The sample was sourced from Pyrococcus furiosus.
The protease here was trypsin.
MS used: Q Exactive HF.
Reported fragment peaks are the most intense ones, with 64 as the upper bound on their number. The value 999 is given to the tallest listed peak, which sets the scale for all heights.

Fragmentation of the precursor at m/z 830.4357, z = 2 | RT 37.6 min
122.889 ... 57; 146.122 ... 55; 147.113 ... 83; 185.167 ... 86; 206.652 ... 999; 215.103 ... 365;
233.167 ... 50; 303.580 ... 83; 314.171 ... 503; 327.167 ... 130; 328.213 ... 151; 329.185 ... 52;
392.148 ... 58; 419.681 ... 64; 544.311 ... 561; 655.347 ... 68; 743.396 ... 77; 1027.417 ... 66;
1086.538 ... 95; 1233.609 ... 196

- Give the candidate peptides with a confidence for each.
  VDVIFEDVAQPTQAK (0.99)

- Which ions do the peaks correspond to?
  147.11 y1; 544.31 y5; 743.40 y7; 1086.54 y10; 1233.61 y11; 215.10 b2; 314.17 b3; 329.19 y3-NH3; 655.35 y6-NH3; 327.17 int QPT; 392.15 int FED

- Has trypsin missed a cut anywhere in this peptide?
  Count: 0.